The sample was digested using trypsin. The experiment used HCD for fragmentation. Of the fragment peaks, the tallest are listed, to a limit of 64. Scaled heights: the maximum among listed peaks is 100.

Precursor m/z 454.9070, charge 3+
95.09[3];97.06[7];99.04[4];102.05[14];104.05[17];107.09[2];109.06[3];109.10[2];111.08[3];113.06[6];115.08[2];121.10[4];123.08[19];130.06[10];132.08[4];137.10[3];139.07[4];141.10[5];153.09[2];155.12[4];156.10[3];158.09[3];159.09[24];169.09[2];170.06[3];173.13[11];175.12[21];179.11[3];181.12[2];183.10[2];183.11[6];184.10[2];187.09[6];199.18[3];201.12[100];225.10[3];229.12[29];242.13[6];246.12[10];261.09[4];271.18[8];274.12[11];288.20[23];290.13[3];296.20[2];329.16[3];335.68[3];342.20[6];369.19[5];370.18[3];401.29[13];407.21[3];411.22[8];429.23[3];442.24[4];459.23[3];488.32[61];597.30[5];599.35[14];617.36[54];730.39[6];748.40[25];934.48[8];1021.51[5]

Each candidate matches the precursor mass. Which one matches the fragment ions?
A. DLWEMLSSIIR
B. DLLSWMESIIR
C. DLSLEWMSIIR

B
b and y ions matched: 5 for A, 11 for B and 7 for C.

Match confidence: 99%
Identified fragments: 102.05 is imm. E, 104.05 is imm. M, 158.09 is y1-NH3, 159.09 is imm. W, 175.12 is y1, 201.12 is a2, 229.12 is b2, 246.12 is internal SW-CO, 261.09 is internal ME, 271.18 is y2-NH3, 274.12 is internal SW, 288.20 is y2, 342.20 is b3, 401.29 is y3, 411.22 is b4-H2O, 429.23 is b4, 459.23 is y7-NH3++, 488.32 is y4, 597.30 is b5-H2O, 599.35 is y5-H2O, 617.36 is y5, 730.39 is y6-H2O, 748.40 is y6, 934.48 is y7, 1021.51 is y8